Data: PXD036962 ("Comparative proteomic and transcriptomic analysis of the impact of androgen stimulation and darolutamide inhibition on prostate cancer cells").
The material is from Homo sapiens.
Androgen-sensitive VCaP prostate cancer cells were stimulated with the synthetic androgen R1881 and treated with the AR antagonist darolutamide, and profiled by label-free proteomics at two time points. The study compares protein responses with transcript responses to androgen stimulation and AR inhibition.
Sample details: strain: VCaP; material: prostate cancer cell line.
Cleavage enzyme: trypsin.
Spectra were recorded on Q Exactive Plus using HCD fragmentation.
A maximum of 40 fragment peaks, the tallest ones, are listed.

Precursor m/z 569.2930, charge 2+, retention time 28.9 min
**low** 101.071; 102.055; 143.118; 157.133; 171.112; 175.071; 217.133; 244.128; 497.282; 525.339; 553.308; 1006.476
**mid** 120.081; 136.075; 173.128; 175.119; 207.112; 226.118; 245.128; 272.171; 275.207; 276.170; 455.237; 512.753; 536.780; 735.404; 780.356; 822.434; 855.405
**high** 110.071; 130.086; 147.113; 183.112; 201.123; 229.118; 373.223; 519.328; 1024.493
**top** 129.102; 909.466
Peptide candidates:
#1 LDSSSEPFKK: almost certain
Modifications: none; Elemental formula: C50H80N12O18; Calculated monoisotopic mass: 1136.5714 Da; Precursor error: +0.1 ppm; Matched intensity: 71%; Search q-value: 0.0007; Protein: TSC22 domain family protein 1 (TSC22D1, Q15714); Protein positions: 412-421; Observed mass: 1136.571 Da
What each peak is: 102.055 is imm E | 120.081 is imm F | 129.102 is y1-18 | 130.086 is y1-17 | 147.113 is y1 | 175.071 is internal-SS | 201.123 is a2 | 217.133 is internal-PF-28 | 229.118 is b2 | 245.128 is internal-PF | 275.207 is y2 | 276.170 is internal-FK | 373.223 is internal-PFK | 455.237 is y8^2 | 512.753 is y9^2 | 519.328 is y4 | 735.404 is y6 | 822.434 is y7 | 909.466 is y8 | 1006.476 is y9-18 | 1024.493 is y9